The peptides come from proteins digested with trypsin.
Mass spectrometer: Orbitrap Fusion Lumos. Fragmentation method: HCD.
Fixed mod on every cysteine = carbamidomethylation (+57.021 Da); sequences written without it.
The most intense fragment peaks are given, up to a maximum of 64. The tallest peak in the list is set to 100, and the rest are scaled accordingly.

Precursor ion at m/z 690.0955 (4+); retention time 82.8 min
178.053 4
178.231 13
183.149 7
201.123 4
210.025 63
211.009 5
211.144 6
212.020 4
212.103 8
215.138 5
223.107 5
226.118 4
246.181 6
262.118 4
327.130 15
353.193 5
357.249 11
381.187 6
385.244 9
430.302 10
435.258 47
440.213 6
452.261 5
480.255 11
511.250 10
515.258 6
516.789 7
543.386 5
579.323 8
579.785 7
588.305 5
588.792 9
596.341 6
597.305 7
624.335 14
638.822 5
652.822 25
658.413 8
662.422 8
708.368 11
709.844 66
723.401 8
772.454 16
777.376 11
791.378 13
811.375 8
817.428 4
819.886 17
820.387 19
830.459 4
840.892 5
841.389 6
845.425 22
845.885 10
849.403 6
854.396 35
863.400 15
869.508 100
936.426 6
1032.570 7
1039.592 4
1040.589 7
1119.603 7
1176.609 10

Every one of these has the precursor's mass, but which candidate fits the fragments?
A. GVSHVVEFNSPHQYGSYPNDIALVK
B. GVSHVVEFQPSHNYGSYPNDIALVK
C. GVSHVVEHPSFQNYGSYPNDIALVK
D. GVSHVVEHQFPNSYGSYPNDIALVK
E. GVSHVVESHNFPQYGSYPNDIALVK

Answer: C (GVSHVVEHPSFQNYGSYPNDIALVK). In terms of matched b and y ions, the counts are 19 for A, 20 for B, 22 for C, 20 for D and 19 for E.

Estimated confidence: 0.99
Fragment assignments: 246.181 (y2 +VK), 430.302 (y4 +AL), 543.386 (y5 +I), 658.413 (y6 +D), 772.454 (y7 +N), 869.508 (y8 +P), 435.258 (y8^2+), 1032.570 (y9 +Y), 516.789 (y9^2+), 1119.603 (y10 +S), 381.187 (b4), 480.255 (b5 +V), 579.323 (b6 +V), 708.368 (b7 +E), 845.425 (b8 +H), 515.258 (b10^2+ +PS), 588.792 (b11^2+ +F), 652.822 (b12^2+ +Q), 709.844 (b13^2+ +N), 791.378 (b14^2+ +Y), 819.886 (b15^2+ +G), 863.400 (b16^2+ +S), 226.118 (b3-18), 579.785 (b11-18^2+), 811.375 (b15-17^2+), 854.396 (b16-18^2+), 936.426 (b17-17^2+), 353.193 (a4), 452.261 (a5), 817.428 (a8), 212.103 (int(PN)), 327.130 (int(PND)), 440.213 (int(PNDI)), 511.250 (int(PNDIA)), 624.335 (int(PNDIAL)), 820.387 (b15^2+ iso1)